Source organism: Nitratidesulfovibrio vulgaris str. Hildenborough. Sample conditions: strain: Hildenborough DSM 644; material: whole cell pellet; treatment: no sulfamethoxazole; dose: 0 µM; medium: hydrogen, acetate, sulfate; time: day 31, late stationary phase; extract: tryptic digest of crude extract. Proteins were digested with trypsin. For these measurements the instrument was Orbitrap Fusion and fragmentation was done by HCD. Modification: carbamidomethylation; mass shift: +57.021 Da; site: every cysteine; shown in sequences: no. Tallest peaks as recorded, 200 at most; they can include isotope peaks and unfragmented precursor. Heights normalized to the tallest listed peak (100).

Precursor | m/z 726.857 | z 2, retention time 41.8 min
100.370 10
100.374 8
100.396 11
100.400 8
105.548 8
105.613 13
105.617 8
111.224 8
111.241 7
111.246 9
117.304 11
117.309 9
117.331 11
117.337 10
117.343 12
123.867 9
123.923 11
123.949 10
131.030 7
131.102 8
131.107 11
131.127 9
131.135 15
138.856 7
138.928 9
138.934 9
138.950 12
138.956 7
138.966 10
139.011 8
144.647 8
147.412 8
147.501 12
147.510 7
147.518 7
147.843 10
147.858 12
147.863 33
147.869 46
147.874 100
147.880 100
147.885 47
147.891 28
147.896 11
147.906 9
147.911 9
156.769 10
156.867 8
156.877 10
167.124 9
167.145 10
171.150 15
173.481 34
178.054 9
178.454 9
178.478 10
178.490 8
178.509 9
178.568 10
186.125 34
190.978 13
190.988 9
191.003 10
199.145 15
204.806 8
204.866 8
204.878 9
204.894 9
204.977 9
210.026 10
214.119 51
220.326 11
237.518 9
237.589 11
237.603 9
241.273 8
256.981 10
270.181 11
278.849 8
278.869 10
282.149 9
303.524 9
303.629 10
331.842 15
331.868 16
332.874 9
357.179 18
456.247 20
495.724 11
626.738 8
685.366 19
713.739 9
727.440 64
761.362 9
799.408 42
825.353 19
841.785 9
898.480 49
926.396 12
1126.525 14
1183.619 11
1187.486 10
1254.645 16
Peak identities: 825.353 y7, 926.396 y8, 1126.525 y10, 214.119 b2, 186.125 a2
Best hit: NVITVTPDTSM(ox)MK
Conf.: 0.45
Alternative assignments: NVITVTPDTSMM(ox)K (prob. 0.45)
Protein: CBS domain protein/ACT domain protein (DVU_2774, Q727T0); Residues: 10-22; Organism: Nitratidesulfovibrio vulgaris; Neutral mass: 1451.699 Da
Another precursor seems to contribute: VVADAVVNPQDVAR, 2+, precursor 726.89. Ions: 199.145 b2, 270.181 b3, 456.247 b5, 685.366 y6, 799.408 y7, 898.480 y8, 1254.645 y12